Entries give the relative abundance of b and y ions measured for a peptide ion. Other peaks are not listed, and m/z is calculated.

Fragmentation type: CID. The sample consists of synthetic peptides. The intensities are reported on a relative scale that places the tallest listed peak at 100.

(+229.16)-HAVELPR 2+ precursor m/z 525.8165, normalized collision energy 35
(175.119,19%) y_1, (257.653,1%) y_4++, (272.172,12%) y_2
(307.187,1%) y_5++, (333.692,6%) b_4++, (342.706,2%) y_6++
(367.229,30%) b_1, (385.256,76%) y_3, (390.234,5%) b_5++
(438.266,28%) b_2, (514.298,25%) y_4, (537.335,18%) b_3
(613.367,20%) y_5, (666.377,100%) b_4, (684.404,54%) y_6
(779.461,51%) b_5, (876.514,11%) b_6

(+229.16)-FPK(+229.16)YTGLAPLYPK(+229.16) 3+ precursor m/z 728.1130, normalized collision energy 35
(318.700,1%) y_3++, (376.276,9%) y_1, (377.239,8%) b_1
(416.278,2%) b_3++, (423.768,5%) y_5++, (459.287,1%) y_6++
(473.328,56%) y_2, (474.291,10%) b_2, (497.810,4%) b_4++
(548.334,6%) b_5++, (576.845,12%) b_6++, (633.387,53%) b_7++
(636.392,17%) y_3, (668.905,100%) b_8++, (676.395,1%) y_10++
(717.431,4%) b_9++, (749.476,4%) y_4, (773.974,22%) b_10++
(831.549,1%) b_3, (846.529,52%) y_5, (855.505,19%) b_11++
(904.032,31%) b_12++, (917.566,7%) y_6, (1087.671,2%) y_8
(1265.766,3%) b_7, (1336.803,9%) b_8

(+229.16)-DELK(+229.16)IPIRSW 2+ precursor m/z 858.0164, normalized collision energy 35
(345.197,21%) b_1, (386.229,1%) y_6++, (448.230,5%) y_3
(474.240,15%) b_2, (529.337,12%) b_5++, (561.314,5%) y_4
(564.858,4%) y_7++, (577.863,3%) b_6++, (587.324,8%) b_3
(621.400,23%) y_8++, (634.405,18%) b_7++, (658.367,55%) y_5
(685.922,100%) y_9++, (712.456,46%) b_8++, (755.971,43%) b_9++
(771.451,34%) y_6, (944.582,43%) b_4, (1057.666,40%) b_5
(1128.709,13%) y_7, (1154.719,4%) b_6, (1241.793,16%) y_8
(1267.803,6%) b_7, (1370.836,19%) y_9

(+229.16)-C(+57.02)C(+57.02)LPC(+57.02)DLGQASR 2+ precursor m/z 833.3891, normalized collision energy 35
(390.201,7%) b_1, (518.268,7%) y_5, (550.232,23%) b_2
(631.352,100%) y_6, (663.316,43%) b_3, (746.379,3%) y_7
(920.399,3%) b_5, (1003.463,50%) y_9, (1035.426,87%) b_6
(1116.547,10%) y_10, (1148.510,10%) b_7, (1205.531,3%) b_8
(1276.577,10%) y_11, (1333.590,3%) b_9, (1404.627,3%) b_10
(1491.659,3%) b_11

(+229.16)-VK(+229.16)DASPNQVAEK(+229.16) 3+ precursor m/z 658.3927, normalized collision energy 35
(288.681,2%) y_3++, (329.239,5%) b_1, (338.216,1%) y_4++
(343.752,6%) b_2++, (376.276,28%) y_1, (401.265,100%) b_3++
(402.245,6%) y_5++, (436.784,16%) b_4++, (459.266,1%) y_6++
(480.300,37%) b_5++, (505.318,31%) y_2, (507.793,13%) y_7++
(528.826,4%) b_6++, (551.309,3%) y_8++, (576.355,89%) y_3
(585.848,31%) b_7++, (586.827,12%) y_9++, (644.341,7%) y_10++
(649.877,65%) b_8++, (675.424,34%) y_4, (686.497,5%) b_2
(699.411,74%) b_9++, (734.930,32%) b_10++, (799.451,13%) b_11++
(801.523,9%) b_3, (803.482,9%) y_5, (822.970,7%) y_11++
(872.561,14%) b_4, (917.525,4%) y_6, (959.593,23%) b_5
(1014.578,13%) y_7, (1101.610,4%) y_8, (1170.688,3%) b_7
(1172.647,14%) y_9

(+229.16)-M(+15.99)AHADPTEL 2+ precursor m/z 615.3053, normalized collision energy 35
(261.145,2%) y_2, (328.673,1%) b_4++, (362.192,1%) y_3
(377.206,1%) b_1, (386.186,11%) b_5++, (434.713,3%) b_6++
(448.243,2%) b_2, (459.245,42%) y_4, (485.237,15%) b_7++
(549.758,100%) b_8++, (574.272,14%) y_5, (585.302,10%) b_3
(645.309,2%) y_6, (656.339,13%) b_4, (771.366,64%) b_5
(782.368,1%) y_7, (868.418,1%) b_6, (969.466,1%) b_7

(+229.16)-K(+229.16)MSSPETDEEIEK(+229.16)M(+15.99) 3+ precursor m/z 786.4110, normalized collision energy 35
(403.254,1%) b_3++, (446.770,2%) b_4++, (523.311,2%) y_2
(559.818,5%) b_6++, (610.341,2%) b_7++, (652.354,4%) y_3
(667.855,19%) b_8++, (718.469,1%) b_2, (732.376,11%) b_9++
(733.350,2%) y_10++, (765.438,100%) y_4, (796.898,14%) b_10++
(853.440,8%) b_11++, (892.533,2%) b_4, (894.480,2%) y_5
(917.961,8%) b_12++, (1023.523,3%) y_6

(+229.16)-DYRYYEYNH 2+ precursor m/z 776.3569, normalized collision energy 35
(270.120,2%) y_2, (345.197,23%) b_1, (433.183,4%) y_3
(508.260,2%) b_2, (560.269,12%) b_6++, (562.226,4%) y_4
(604.262,9%) y_8++, (641.801,5%) b_7++, (664.362,5%) b_3
(698.822,100%) b_8++, (725.289,5%) y_5, (827.425,4%) b_4
(888.352,4%) y_6, (990.488,4%) b_5, (1119.531,12%) b_6
(1207.517,21%) y_8, (1282.594,5%) b_7, (1396.637,23%) b_8

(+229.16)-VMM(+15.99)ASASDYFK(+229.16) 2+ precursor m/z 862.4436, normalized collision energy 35
(329.239,25%) b_1, (376.276,50%) y_1, (460.279,25%) b_2
(888.466,25%) y_5, (1038.480,100%) b_8, (1046.536,25%) y_7
(1117.573,25%) y_8

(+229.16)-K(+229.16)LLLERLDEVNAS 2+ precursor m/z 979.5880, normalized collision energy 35
(587.428,20%) b_1, (606.416,9%) b_6++, (662.958,5%) b_7++
(700.512,7%) b_2, (720.471,100%) b_8++, (784.992,23%) b_9++
(813.596,12%) b_3, (834.527,78%) b_10++, (891.548,43%) b_11++
(903.453,17%) y_8, (926.680,78%) b_4, (1032.496,4%) y_9
(1055.723,16%) b_5, (1145.580,6%) y_10, (1211.824,1%) b_6
(1258.664,6%) y_11, (1371.748,12%) y_12, (1439.935,4%) b_8
(1668.046,1%) b_10

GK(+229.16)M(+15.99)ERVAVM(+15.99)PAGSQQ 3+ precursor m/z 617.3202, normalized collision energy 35
(275.135,2%) y_2, (362.167,1%) y_3, (419.188,4%) y_4
(424.237,2%) b_5++, (473.771,3%) b_6++, (509.289,5%) b_7++
(558.823,28%) b_8++, (562.322,8%) b_3, (580.298,2%) y_11++
(587.278,32%) y_6, (632.341,100%) b_9++, (716.386,38%) b_11++
(718.337,1%) y_13++, (734.314,8%) y_7, (744.897,18%) b_12++
(788.413,23%) b_13++, (833.382,1%) y_8, (852.442,62%) b_14++